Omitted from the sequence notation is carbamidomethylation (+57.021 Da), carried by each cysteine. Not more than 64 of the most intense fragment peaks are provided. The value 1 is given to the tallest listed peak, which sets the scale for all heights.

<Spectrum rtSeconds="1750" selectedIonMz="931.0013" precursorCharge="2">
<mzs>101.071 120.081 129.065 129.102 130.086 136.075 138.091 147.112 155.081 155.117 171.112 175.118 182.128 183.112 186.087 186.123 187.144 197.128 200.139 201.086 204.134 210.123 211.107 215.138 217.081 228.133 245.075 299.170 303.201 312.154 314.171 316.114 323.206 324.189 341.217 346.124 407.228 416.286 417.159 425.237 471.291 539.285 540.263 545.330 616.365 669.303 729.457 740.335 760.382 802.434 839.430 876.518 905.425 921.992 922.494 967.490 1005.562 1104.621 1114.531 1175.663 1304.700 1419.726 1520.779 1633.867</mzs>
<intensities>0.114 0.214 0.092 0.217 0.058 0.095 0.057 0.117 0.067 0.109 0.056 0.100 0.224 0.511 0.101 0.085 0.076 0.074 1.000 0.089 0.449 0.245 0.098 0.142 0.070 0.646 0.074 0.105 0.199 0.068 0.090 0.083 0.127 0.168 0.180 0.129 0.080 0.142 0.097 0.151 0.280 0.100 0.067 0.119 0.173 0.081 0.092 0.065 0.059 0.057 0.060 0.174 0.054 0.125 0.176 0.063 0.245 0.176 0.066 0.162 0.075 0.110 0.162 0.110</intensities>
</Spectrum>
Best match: QVLTDEAVEFLAELVGK, 99%
Formula: C84H137N19O28; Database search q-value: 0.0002; Precursor neutral mass: 1859.988 Da; Stretches of unproven order: Q1-V2
Peak identities: a2 = 200.139; b2 = 228.133; y2 = 204.134; b2-H2O = 210.123; y9 = 1005.562; y1-H2O = 129.102; imm F = 120.081; y3 = 303.201; b3 = 341.217; parent-NH3^2 = 922.494; y10 = 1104.621; y8 = 876.518; y6 = 616.365; b3-NH3 = 324.189; y11 = 1175.663; y14 = 1520.779; b4-NH3 = 425.237; y4 = 416.286; internal-LT = 215.138; internal-TDE = 346.124; b3-H2O = 323.206; parent-H2O^2 = 921.992; y5 = 545.330; y1 = 147.112; a1 = 101.071; y13 = 1419.726; y15 = 1633.867; b5-H2O = 539.285; b2-NH3 = 211.107; internal-TDEA = 417.159; y7 = 729.457; internal-LAE = 314.171; internal-EA = 201.086; y2-H2O = 186.123; internal-DEA = 316.114; b6-NH3 = 669.303; internal-LT-CO = 187.144; y12 = 1304.700; internal-LT-H2O = 197.128; internal-DE = 245.075; internal-TD = 217.081; b5-NH3 = 540.263; b10-H2O = 1114.531; b7-NH3 = 740.335; y1-NH3 = 130.086; internal-AV = 171.112

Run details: Proteins were subjected to digestion with trypsin. MS instrument: Q Exactive HF | fragmentation: HCD.